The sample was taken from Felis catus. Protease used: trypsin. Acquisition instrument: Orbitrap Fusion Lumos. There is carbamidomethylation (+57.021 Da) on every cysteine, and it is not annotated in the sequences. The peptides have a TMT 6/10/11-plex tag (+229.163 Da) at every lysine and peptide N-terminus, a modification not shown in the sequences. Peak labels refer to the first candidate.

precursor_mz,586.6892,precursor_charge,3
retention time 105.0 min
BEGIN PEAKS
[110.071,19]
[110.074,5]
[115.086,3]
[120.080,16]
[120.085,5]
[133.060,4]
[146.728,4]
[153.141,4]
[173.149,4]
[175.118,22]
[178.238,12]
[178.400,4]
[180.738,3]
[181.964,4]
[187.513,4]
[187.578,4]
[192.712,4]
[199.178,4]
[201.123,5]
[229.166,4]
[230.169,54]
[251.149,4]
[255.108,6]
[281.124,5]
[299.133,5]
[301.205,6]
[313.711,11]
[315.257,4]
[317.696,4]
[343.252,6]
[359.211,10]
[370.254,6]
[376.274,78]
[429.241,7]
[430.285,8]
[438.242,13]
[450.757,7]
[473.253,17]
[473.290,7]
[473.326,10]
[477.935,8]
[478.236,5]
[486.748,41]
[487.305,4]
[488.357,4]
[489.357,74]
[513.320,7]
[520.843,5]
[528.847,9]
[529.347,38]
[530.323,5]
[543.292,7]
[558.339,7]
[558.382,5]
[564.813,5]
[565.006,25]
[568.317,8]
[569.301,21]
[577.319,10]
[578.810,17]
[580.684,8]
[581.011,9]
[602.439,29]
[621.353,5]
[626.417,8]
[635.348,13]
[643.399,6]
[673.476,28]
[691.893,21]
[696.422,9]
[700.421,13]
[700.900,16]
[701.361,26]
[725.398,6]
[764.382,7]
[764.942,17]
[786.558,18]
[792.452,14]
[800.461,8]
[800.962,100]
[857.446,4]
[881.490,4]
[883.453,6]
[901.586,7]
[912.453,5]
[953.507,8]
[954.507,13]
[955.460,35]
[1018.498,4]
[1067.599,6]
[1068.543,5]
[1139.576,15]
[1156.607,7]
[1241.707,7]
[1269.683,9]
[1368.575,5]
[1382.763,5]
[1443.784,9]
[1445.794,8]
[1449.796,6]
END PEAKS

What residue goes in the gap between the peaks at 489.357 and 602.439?
Observed 113.082, residue mass 113.084, matched to leucine or isoleucine (L/I).

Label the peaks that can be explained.
ion	m/z
y1+	376.274
y2+	489.357
y3+	602.439
y4+	673.476
y5+	786.558
y6+	901.586
y7++	529.347
y9++	643.399
y10++	700.421
b1+	359.211
b2+	473.253
b4+	701.361
b5++	429.241
b6++	486.748
b7++	543.292
b8+	1156.607
b8++	578.810
b9+	1269.683
b9++	635.348
b10+	1382.763
b10++	691.893
b3-H2O+	568.317
b6-NH3+	955.460
b6-NH3++	478.236
b7-NH3+	1068.543
b8-NH3+	1139.576
a3+	558.339
parent-H2O+++	580.684
parent-NH3+++	581.011
whole tag	230.169

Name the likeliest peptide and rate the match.
#1 ENLDRDIALLK: confident

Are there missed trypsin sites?
Number missed: 1, directly after R5.